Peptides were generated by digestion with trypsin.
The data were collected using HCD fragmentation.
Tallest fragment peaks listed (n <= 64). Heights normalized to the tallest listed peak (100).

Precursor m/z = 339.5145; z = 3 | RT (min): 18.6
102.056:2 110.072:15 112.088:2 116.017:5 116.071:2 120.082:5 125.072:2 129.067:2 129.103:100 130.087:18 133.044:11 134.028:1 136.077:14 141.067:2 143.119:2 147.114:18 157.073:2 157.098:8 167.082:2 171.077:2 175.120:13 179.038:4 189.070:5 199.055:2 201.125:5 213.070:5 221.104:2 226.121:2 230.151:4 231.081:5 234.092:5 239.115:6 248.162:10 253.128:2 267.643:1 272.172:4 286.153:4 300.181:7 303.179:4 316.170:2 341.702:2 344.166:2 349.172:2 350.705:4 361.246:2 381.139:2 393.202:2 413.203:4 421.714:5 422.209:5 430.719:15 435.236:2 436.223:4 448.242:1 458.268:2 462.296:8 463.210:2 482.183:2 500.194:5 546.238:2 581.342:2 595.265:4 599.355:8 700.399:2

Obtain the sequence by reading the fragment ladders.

Precursor neutral mass is 1015.522 Da (m/z 339.5145, charge state 3+).

Start at 19.018 (water plus a proton) and follow the y series from the C-terminus:
y1 147.114: +128.096 = K
y2 248.162: +101.048 = T
y3 361.246: +113.084 = L/I
y4 462.296: +101.050 = T
y5 599.355: +137.059 = H
y6 700.399: +101.044 = T
Gap from the last y ion to MH+: 316.13 = maybe C(+57.02) + R; order not shown

Partial sequence: <gap 316.13>THTLTK. Any L could be I.

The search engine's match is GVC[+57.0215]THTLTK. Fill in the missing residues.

316.13 = GVC[+57.0215] (calculated 316.121)
Calculated mass 1015.512 Da; observed 1015.522 Da.

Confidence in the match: almost certain
Annotation:
mz,ion
110.072,H immonium
116.071,y2-NH3^2
129.103,a2
130.087,y1-NH3
133.044,C(cam) immonium
147.114,y1
157.098,b2
221.104,internal TH-H2O
230.151,y2-H2O
239.115,internal TH
248.162,y2
300.181,y5^2
341.702,y6-H2O^2
350.705,y6^2
361.246,y3
421.714,y7-H2O^2
422.209,y7-NH3^2
430.719,y7^2
462.296,y4
500.194,internal C[+57.0215]THT
581.342,y5-H2O
599.355,y5
700.399,y6